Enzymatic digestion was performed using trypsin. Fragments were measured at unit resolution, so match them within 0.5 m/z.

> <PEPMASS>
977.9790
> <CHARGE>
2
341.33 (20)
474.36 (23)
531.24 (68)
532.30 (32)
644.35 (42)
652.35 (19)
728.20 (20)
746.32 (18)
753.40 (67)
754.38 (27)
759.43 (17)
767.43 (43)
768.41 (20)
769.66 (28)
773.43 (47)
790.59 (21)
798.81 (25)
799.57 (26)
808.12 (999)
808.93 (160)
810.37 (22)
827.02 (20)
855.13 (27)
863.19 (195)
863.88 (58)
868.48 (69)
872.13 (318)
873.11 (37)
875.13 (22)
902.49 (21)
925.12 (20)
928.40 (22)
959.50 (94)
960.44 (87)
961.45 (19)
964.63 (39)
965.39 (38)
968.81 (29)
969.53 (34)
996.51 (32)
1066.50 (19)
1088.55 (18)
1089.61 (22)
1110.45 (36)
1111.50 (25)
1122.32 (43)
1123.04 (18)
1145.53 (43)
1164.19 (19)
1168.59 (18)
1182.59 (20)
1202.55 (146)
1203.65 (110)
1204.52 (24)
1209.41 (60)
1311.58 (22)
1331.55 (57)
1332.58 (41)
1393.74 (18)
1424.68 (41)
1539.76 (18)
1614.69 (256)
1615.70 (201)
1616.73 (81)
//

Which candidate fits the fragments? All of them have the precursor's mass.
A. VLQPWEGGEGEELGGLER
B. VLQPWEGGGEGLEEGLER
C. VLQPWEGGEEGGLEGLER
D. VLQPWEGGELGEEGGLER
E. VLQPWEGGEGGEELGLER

A, i.e. VLQPWEGGEGEELGGLER. Per candidate, the matched b and y ions number 22 for A, 15 for B, 17 for C, 17 for D and 17 for E.

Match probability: 99%
Fragment ions:
- y4, 474.36
- y5 +G, 531.24
- y6 +L, 644.35
- y7 +E, 773.43
- y8 +E, 902.49
- y9 +G, 959.50
- y11 +GE, 1145.53
- y12 +G, 1202.55
- y13 +E, 1331.55
- y15 +PW, 1614.69
- y15++, 808.12
- y16++ +Q, 872.13
- y17++ +L, 928.40
- b6, 753.40
- b7 +G, 810.37
- b9 +GE, 996.51
- b11 +GE, 1182.59
- b12 +E, 1311.58
- b13 +L, 1424.68
- y15-H2O++, 798.81
- y5 isotope, 532.30
- b6 isotope, 754.38
- y12 isotope, 1203.65
- y13 isotope, 1332.58
- y15 isotope, 1615.70